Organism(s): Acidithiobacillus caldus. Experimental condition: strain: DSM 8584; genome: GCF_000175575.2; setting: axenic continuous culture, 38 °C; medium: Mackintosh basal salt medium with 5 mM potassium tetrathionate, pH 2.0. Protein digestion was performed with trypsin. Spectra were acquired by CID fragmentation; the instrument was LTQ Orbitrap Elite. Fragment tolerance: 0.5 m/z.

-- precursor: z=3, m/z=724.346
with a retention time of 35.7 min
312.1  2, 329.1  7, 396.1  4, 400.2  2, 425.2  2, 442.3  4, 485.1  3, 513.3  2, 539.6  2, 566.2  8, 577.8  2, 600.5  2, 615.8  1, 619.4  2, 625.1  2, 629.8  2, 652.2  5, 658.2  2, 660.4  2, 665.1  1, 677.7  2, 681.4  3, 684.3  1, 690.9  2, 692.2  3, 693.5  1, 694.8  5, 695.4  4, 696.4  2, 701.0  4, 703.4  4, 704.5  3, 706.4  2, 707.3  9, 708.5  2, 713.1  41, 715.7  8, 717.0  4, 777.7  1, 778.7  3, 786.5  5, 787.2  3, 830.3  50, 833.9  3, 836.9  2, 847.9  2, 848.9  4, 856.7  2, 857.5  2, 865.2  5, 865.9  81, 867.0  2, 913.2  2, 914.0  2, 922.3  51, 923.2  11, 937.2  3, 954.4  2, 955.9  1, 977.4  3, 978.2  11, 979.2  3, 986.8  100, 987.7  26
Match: AQEIASQNAQFMM(ox)NHAHVK (low) / AQEIASQNAQFM(ox)MNHAHVK (very low)
The site of the modification is ambiguous.
Source protein: Peptidoglycan-associated lipoprotein (pal, A0A1E7YUL5)
Location: 97-115
Fragment matches for the first candidate: 329.1: b3, 425.2: b4-NH3, 442.3: b4, 513.3: b5, 566.2: y9 2+, 600.5: b6, 660.4: b12 2+, 786.5: y13 2+, 830.3: y14 2+, 922.3: y16 2+, 986.8: y17 2+